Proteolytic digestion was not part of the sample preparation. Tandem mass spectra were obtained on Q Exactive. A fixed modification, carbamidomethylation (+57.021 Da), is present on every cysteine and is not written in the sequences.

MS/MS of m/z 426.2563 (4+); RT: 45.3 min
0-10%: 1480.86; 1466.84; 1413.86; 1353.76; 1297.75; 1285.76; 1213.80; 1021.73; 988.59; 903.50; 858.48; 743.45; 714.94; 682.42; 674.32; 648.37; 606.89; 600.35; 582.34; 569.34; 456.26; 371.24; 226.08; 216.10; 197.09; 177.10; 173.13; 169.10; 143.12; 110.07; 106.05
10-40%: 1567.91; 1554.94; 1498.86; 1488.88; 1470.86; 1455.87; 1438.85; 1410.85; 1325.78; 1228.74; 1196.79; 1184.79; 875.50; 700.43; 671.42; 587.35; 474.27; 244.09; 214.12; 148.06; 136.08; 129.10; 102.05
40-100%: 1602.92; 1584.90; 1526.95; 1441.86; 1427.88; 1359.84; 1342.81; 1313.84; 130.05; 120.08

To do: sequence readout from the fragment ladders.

The neutral mass calculated from the precursor m/z 426.2563 and charge 4+ is 1700.996 Da.

y fragments, read from the C-terminus, starting with one water and one proton (19.018):
y1 148.06: +129.04 = E
y? 474.27: +326.21 = residues left unassigned
y? 587.35: +113.08 = L/I
y? 700.43: +113.08 = L/I
y? 1196.79: +496.36 = residues left unassigned
y? 1359.84: +163.05 = Y
y? 1488.88: +129.04 = E
y? 1602.92: +114.04 = N
How far from the last y ion to MH+? 99.08 = V

For the b series, read from the N-terminus and start from a proton (1.007):
b2 214.12: +213.11 = maybe G + R, or N + V; order not shown
b? 903.50: +689.38 = residues left unassigned
b? 1228.74: +325.24 = residues left unassigned
b? 1441.86: +213.12 = maybe G + R, or N + V; order not shown
b? 1554.94: +113.08 = L/I
Between the last b ion and the whole peptide (MH+ - H2O): 129.05 = E

Joining the ladders at b 903.50 and y 1196.79: 397.28 = residues left unassigned
Joining the ladders at b 903.50 and y 700.43: 99.08 = V

From these steps alone: VNEY[397.28 Da]VLL[213.12 Da]LE. L = Leu or Ile.

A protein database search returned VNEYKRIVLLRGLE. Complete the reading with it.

- KRI: calculated 397.280, observed 397.28
- RG: calculated 213.123, observed 213.12
Peptide mass: 1700.994 Da (calculated).

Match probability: 99%
Peak identities:
y1+ 148.06
y4+ 474.27
y5+ 587.35
y6+ 700.43
y10+ 1196.79
y11+ 1359.84
y12+ 1488.88
y13+ 1602.92
b2+ 214.12
b7+ 903.50
b10+ 1228.74
b12+ 1441.86
b13+ 1554.94
y1-H2O+ 130.05
y4-H2O+ 456.26
y5-H2O+ 569.34
y6-H2O+ 682.42
y11-NH3+ 1342.81
y11-H2O++ 671.42
y12-H2O+ 1470.86
y13-H2O+ 1584.90
b2-NH3+ 197.09
a7+ 875.50
a12+ 1413.86
a13+ 1526.95
int(NE-CO) 216.10
int(NE-H2O) 226.08
int(NE) 244.09
imm E 102.05
imm Y 136.08